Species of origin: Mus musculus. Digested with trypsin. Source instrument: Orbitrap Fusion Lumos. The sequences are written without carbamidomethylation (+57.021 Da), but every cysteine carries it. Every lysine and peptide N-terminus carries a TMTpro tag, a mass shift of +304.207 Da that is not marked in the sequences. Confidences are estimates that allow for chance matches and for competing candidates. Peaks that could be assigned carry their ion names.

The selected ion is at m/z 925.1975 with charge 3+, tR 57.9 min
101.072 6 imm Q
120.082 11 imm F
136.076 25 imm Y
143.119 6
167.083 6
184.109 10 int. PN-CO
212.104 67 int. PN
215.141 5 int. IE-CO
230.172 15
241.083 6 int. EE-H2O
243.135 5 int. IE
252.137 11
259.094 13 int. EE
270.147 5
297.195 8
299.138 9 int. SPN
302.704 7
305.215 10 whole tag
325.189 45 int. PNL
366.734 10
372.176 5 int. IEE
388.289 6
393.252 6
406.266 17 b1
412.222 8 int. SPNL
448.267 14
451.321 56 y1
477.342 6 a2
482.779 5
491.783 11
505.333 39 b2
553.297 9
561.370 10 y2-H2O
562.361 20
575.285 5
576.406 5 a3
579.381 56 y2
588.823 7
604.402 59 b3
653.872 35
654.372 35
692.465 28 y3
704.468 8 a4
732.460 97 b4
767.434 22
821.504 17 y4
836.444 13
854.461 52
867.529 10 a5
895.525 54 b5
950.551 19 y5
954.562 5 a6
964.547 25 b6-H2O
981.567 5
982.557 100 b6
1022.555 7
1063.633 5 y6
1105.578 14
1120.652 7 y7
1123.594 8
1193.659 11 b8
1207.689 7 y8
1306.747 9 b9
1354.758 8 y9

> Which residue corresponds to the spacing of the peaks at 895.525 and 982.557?
The gap is 87.032, which matches serine (S), residue mass 87.032.

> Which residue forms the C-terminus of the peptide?
The residue is lysine (K).

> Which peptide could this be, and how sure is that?
#1 TVVQYSPNLIFSGIEEIQK, probability 0.99

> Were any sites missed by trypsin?
None present.